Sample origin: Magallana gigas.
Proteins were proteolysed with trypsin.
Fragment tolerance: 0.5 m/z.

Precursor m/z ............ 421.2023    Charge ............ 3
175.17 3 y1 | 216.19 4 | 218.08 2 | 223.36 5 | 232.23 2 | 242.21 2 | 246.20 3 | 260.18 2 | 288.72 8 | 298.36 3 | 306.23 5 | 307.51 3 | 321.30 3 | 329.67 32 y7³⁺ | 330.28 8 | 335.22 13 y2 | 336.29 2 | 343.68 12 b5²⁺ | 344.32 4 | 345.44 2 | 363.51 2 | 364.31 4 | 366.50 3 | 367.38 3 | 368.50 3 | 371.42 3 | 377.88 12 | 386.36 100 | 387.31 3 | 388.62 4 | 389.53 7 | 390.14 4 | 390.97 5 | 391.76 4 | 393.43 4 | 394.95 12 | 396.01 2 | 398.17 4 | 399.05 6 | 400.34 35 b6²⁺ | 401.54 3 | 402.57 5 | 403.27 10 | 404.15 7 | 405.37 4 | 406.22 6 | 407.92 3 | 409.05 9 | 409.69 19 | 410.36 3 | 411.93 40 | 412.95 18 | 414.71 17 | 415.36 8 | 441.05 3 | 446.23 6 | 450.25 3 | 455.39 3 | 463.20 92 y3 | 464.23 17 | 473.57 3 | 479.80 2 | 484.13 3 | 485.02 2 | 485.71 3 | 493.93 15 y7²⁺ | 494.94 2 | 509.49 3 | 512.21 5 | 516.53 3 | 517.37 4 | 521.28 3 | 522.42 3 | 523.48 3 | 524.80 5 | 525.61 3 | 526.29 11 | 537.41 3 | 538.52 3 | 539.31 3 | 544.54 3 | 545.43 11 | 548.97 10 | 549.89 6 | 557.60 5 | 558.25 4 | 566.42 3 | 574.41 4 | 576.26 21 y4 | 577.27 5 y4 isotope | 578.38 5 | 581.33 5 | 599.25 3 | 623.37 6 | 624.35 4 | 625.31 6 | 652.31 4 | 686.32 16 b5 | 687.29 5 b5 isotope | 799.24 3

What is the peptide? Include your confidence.
#1 FQHC[Carbamidomethyl]LIQC[Carbamidomethyl]R - 99%

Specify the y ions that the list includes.
y1, y2, y3, y4 and y7.

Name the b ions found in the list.
b5 and b6.